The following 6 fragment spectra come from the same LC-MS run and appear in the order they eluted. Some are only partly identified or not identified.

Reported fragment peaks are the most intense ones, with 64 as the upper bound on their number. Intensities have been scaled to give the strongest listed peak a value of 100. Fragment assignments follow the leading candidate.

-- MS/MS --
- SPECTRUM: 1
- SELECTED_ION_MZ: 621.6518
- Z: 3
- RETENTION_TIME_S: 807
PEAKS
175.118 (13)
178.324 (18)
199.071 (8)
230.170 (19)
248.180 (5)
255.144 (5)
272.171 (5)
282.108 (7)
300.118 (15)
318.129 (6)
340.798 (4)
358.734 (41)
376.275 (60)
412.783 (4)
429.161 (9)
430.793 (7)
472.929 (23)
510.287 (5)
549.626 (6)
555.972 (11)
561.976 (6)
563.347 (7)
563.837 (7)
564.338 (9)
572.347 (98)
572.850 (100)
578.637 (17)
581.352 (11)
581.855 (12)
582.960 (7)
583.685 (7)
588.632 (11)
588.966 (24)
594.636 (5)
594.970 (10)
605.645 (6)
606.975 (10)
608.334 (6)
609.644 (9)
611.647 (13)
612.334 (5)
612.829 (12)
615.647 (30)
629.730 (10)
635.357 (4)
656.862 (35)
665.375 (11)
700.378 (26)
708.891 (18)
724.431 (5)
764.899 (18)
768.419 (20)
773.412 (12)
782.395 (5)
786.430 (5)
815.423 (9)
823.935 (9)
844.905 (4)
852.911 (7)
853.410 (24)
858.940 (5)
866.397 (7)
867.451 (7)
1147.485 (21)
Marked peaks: {"y1": 175.118, "b2-18": 199.071, "intact tag": 230.170, "y2-17": 255.144, "y2": 272.171, "b3-18": 300.118, "b3": 318.129, "y4^2": 358.734, "b4-18": 429.161, "y7^2": 510.287, "y13^3": 549.626, "y14^3": 578.637, "y9-17^2": 608.334, "p-18^3": 615.647, "y10-17^2": 656.862, "y10^2": 665.375, "y11-17^2": 700.378, "y11^2": 708.891, "y12-17^2": 764.899, "y12^2": 773.412, "y13-17^2": 815.423, "y13^2": 823.935, "y14-17^2": 858.940, "y14^2": 867.451, "b11": 1147.485}
Sequences that fit:
* [+42.0106]-SSTESPGRTSDK[+229.1629]SPR (99%)
Protein's organism: Mus musculus
Precursor neutral mass: 1861.934 Da
Stretches of unproven order: P6-R8, T9-D11, K12-S13

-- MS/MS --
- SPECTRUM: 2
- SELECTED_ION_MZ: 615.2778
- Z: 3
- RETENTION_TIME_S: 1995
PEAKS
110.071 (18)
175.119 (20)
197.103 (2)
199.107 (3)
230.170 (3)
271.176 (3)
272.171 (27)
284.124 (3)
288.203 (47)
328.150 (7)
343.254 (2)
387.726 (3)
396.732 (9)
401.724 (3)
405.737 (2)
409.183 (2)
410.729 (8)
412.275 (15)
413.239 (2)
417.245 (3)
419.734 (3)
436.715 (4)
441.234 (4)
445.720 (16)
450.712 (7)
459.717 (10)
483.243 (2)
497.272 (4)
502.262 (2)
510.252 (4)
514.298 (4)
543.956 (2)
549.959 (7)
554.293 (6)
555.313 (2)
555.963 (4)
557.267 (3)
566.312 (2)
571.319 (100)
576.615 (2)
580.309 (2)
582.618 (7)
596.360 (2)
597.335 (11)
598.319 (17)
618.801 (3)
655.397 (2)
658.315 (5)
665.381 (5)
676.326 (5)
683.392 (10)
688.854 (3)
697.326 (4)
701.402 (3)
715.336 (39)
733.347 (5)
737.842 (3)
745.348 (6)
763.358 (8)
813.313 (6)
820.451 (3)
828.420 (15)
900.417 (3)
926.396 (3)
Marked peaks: {"Imm-H": 110.071, "y1": 175.119, "intact tag": 230.170, "y2": 272.171, "b1": 343.254, "int. PSSH": 409.183, "b6-98^2": 410.729, "b2-98": 412.275, "b6-18^2": 450.712, "b6^2": 459.717, "y9-98^2": 483.243, "b2": 510.252, "y5-98": 557.267, "p-98^3": 582.618, "b4-98": 596.360, "y12-98^2": 618.801, "y6-98": 658.315, "b4-18": 676.326, "b5-98": 683.392, "y7-98": 715.336, "b12-98^2": 737.842, "b5-18": 763.358, "y7": 813.313, "b6-98": 820.451, "y8-98": 828.420, "b6-18": 900.417, "y8": 926.396}
Sequences that fit:
* [+229.1629]-LS[+79.9663]PSSHIGTSES[+79.9663]PR (85%)
* [+229.1629]-LS[+79.9663]PSSHIGTS[+79.9663]ESPR (10%)
Protein's organism: Mus musculus
Precursor neutral mass: 1842.812 Da
Stretches of unproven order: P3-H6, G8-S12

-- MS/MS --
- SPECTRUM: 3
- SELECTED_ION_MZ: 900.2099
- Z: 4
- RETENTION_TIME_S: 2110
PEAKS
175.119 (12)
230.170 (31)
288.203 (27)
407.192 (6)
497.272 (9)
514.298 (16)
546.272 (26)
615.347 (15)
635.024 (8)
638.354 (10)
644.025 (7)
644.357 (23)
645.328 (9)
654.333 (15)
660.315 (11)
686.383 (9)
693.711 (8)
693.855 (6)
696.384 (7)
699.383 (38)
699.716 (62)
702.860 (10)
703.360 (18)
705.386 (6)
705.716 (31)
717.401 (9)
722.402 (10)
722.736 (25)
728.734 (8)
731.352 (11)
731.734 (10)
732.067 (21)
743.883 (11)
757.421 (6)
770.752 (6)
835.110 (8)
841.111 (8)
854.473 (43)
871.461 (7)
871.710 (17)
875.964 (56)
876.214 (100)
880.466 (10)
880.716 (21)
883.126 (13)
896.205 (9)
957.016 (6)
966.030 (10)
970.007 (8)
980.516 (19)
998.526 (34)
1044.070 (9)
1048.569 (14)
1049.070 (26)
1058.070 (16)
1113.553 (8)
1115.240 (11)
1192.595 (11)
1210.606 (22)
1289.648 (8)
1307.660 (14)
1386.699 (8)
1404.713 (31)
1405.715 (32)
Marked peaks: {"y1": 175.119, "intact tag": 230.170, "y2": 288.203, "int. PPPD": 407.192, "y4-17": 497.272, "y4": 514.298, "b3": 546.272, "y5": 615.347, "b12^3": 644.025, "y13-18^2": 645.328, "y13^2": 654.333, "b4": 660.315, "y6": 686.383, "y14-18^2": 693.855, "y14^2": 702.860, "a5": 703.360, "b5": 731.352, "y7": 757.421, "y8": 854.473, "b12-17^2": 957.016, "y10-18": 980.516, "y10": 998.526, "b14-98^2": 1048.569, "b14-98^2 M+1": 1049.070, "y11": 1113.553, "y12-18": 1192.595, "y12": 1210.606, "y13-18": 1289.648, "y13": 1307.660, "y14-18": 1386.699, "y14": 1404.713, "y14 M+1": 1405.715}
Sequences that fit:
* [+229.1629]-NSDNAPEK[+229.1629]GNK[+229.1629]SPS[+79.9663]PPPDGSPAATPEIR (75%)
* [+229.1629]-NSDNAPEK[+229.1629]GNK[+229.1629]S[+79.9663]PSPPPDGSPAATPEIR (20%)
Protein's organism: Mus musculus
Precursor neutral mass: 3596.810 Da

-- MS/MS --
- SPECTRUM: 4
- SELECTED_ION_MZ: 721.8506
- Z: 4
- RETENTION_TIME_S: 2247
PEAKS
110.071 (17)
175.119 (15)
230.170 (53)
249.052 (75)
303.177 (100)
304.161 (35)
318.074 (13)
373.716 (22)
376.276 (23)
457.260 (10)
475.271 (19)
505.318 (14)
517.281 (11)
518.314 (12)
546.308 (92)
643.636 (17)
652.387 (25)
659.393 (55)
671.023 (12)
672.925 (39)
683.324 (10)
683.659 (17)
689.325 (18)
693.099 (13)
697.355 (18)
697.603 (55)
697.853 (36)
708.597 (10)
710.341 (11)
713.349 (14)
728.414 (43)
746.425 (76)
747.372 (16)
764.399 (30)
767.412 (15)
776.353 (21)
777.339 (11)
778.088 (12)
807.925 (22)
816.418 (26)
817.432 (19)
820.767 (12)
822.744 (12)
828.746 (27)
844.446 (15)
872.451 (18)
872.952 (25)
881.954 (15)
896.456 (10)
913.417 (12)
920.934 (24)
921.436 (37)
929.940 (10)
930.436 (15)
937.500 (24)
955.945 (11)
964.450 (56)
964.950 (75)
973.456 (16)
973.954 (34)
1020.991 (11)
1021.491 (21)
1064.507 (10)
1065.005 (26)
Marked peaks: {"Imm-H": 110.071, "y1": 175.119, "intact tag": 230.170, "y2": 303.177, "b3-18": 457.260, "b3": 475.271, "a4": 518.314, "b4": 546.308, "b5": 659.393, "y6": 689.325, "p-98^4": 697.355, "p-98^4 M+1": 697.603, "p-98^4 M+2": 697.853, "b6-18": 728.414, "b6": 746.425, "y7": 776.353, "y8": 913.417, "y15-98^2": 920.934, "y15-98^2 M+1": 921.436, "b15-98^2": 937.500, "y16-98^2": 964.450, "y16-98^2 M+1": 964.950, "y17-98^2": 1020.991, "y17-98^2 M+1": 1021.491, "y18-98^2": 1064.507}
Sequences that fit:
* [+229.1629]-SASALSISGGEEK[+229.1629]S[+79.9663]EHSEAADQR (70%)
* [+229.1629]-SASALSIS[+79.9663]GGEEK[+229.1629]SEHSEAADQR (30%)
Precursor neutral mass: 2883.373 Da

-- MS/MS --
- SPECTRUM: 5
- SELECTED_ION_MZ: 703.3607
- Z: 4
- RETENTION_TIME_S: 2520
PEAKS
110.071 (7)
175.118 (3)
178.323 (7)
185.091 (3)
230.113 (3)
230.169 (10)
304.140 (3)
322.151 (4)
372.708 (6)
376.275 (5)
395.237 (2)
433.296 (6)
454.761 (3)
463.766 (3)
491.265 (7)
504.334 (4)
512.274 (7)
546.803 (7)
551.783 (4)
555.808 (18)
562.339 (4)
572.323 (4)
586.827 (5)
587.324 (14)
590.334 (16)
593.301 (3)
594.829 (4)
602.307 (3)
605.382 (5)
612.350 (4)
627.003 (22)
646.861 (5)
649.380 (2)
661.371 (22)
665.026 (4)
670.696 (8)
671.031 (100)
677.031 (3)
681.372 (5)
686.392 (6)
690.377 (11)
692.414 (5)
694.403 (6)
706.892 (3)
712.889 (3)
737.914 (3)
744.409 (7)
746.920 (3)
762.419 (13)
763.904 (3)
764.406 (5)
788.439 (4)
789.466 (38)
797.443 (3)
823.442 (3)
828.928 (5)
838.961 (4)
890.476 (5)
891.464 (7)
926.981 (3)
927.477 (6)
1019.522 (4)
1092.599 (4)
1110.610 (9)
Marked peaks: {"Imm-H": 110.071, "int. PS": 185.091, "int. TQ": 230.113, "intact tag": 230.169, "int. PSH-18": 304.140, "int. PSH": 322.151, "y1": 376.275, "y6^2": 395.237, "y2": 433.296, "y7-18^2": 454.761, "y7^2": 463.766, "b3": 491.265, "y3": 504.334, "y9-18^2": 546.803, "y9^2": 555.808, "a4": 562.339, "b4-18": 572.323, "b4": 590.334, "y4": 605.382, "y10^2": 612.350, "y11-98^2": 646.861, "b5": 661.371, "y12-98^2": 690.377, "y5": 692.414, "b6-18": 744.409, "y13-98^2": 746.920, "b6": 762.419, "y6": 789.466, "y14-98^2": 797.443, "b7": 890.476, "y9-18": 1092.599, "y9": 1110.610}
Sequences that fit:
* [+229.1629]-SSSVATQQTTLSS[+79.9663]IPSHPSTAGK[+229.1629] (85%)
* [+229.1629]-SSSVATQQTTLS[+79.9663]SIPSHPSTAGK[+229.1629] (10%)
Precursor neutral mass: 2809.414 Da
Stretches of unproven order: S1-S3, Q8-S13, P15-S16

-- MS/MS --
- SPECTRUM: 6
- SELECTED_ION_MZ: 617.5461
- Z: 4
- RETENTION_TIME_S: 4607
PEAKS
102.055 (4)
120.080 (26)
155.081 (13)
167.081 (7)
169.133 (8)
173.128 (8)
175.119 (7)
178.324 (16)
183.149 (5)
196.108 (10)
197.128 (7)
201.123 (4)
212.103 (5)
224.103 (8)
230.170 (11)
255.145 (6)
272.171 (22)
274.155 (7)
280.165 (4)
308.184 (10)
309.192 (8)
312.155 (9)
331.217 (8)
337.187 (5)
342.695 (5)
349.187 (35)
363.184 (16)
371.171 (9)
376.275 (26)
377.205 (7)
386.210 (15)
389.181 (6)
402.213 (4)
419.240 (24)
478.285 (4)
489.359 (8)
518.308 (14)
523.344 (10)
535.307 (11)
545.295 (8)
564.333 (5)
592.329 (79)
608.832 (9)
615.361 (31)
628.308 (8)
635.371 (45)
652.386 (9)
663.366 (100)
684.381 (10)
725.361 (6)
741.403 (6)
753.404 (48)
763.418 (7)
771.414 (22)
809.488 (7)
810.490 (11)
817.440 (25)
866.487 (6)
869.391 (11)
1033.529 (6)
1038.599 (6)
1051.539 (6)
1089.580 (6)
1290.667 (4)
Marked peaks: {"Imm-F": 120.080, "int. PG": 155.081, "int. PV-28": 169.133, "int. SL-28": 173.128, "y1": 175.119, "int. PV": 197.128, "int. SL": 201.123, "intact tag": 230.170, "y2-17": 255.145, "y2": 272.171, "y5^2": 308.184, "b1": 331.217, "y6-98^2": 342.695, "y7-98^2": 386.210, "int. PGFS": 389.181, "y3-17": 402.213, "y3": 419.240, "b2": 478.285, "y4": 518.308, "b3": 535.307, "a4": 564.333, "b4": 592.329, "y5": 615.361, "a5": 635.371, "b5": 663.366, "y6-98": 684.381, "y7-98": 771.414, "b7": 817.440, "y7": 869.391, "b9-18": 1033.529, "b9": 1051.539, "b12-98": 1290.667}
Sequences that fit:
* [+229.1629]-TFGGAPGFSLGS[+79.9663]PLSS[+79.9663]PVFPR (95%)
Protein's organism: Mus musculus
Precursor neutral mass: 2466.155 Da
Stretches of unproven order: P6-G7, F8-S9, L10-L14, S15-S16

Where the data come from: Sample: Mus musculus. Conditions of this sample: strain: C57BL/6J; material: quadriceps muscle; extract: TiO2 phosphopeptide enrichment (acetyl-lysine flow-through); sex: female; mixed groups: young, aged, aged + Corylin, pooled reference. The sample was digested using trypsin. Source instrument: Orbitrap Fusion Lumos.